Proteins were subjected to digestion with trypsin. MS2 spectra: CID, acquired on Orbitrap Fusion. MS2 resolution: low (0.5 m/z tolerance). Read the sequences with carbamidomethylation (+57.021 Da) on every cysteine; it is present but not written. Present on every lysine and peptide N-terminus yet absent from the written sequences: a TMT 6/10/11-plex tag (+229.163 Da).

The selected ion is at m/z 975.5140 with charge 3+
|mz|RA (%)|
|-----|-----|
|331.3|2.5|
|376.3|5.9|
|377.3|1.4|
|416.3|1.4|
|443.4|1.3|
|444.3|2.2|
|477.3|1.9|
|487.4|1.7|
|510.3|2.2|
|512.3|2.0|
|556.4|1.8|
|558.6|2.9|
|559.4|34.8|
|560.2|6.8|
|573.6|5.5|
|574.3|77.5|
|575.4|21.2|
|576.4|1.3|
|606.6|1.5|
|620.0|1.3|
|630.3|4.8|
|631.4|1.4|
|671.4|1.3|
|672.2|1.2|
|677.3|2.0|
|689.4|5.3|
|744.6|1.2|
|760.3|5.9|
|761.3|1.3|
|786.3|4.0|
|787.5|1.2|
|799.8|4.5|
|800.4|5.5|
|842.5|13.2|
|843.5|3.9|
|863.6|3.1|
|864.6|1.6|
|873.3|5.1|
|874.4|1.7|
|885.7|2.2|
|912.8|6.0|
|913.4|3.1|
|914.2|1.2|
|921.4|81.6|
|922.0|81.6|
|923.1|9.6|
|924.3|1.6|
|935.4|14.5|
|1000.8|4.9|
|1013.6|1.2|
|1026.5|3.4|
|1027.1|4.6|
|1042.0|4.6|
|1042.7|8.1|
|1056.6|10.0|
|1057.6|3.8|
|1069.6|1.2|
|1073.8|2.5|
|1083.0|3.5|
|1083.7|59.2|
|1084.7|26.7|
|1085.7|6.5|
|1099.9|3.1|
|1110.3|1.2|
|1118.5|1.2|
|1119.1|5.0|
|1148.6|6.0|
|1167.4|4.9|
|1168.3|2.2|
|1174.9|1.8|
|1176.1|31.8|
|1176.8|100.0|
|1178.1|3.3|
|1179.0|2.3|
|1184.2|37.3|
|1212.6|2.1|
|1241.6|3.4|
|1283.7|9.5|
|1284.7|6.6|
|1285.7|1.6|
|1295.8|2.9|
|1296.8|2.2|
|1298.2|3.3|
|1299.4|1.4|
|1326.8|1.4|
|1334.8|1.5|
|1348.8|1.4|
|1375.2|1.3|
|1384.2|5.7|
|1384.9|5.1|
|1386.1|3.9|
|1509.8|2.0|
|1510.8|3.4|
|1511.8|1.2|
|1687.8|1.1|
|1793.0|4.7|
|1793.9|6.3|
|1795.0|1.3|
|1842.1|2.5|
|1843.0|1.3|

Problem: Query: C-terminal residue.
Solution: Lysine (K)

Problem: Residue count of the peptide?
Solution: A total of 22 residues.

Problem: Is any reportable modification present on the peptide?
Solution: Nope.

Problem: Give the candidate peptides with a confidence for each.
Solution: {"TIDAPDVDREQEQDPLLADPTK": 0.99}

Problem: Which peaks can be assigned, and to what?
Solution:
376.3  y1
574.3  y3
689.4  y4
1083.7  y8
935.4  y14²⁺
1042.0  y16²⁺
331.3  b1
444.3  b2
559.4  b3
630.3  b4
842.5  b6
1056.6  b8
1212.6  b9
921.4  b14²⁺
1026.5  b16²⁺
1176.1  b19²⁺
377.3  y1 M+1
560.2  b3 M+1
575.4  y3 M+1
631.4  b4 M+1
843.5  b6 M+1
1057.6  b8 M+1
1084.7  y8 M+1

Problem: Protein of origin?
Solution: Niemann-Pick type protein 1B (PAPYR_1949, A0ABQ8UVJ2), residues 802 to 823.

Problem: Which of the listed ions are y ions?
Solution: y1, y3, y4, y8, y14 and y16.

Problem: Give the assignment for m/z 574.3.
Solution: Ion y3 is the peak at m/z 574.3: the last 3 residues (PTK), charge 1+.